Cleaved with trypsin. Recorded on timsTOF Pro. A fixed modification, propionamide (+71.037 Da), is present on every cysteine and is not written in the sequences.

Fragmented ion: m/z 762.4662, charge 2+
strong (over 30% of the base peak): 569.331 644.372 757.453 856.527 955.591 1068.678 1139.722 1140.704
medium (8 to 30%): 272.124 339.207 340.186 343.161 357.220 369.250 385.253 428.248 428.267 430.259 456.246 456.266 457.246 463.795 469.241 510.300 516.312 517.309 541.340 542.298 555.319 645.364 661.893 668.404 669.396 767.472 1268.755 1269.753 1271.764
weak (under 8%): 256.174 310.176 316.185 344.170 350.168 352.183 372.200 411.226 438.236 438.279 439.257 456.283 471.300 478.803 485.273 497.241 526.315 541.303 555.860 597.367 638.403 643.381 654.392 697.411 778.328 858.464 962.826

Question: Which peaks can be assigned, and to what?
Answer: 272.124 is internal AAE, 343.161 is internal AAEA, 428.248 is a5, 438.236 is b5-H2O, 456.246 is b5, 516.312 is y4, 569.331 is b6, 644.372 is y5, 661.893 is y12-NH3^2+, 668.404 is b7, 697.411 is y13-NH3^2+, 757.453 is y6, 767.472 is b8, 856.527 is y7, 955.591 is y8, 1068.678 is y9, 1139.722 is y10, 1268.755 is y11, 1269.753 is y11 M+1

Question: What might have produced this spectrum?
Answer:
1) IAAEALVVLQELVR	high, 99%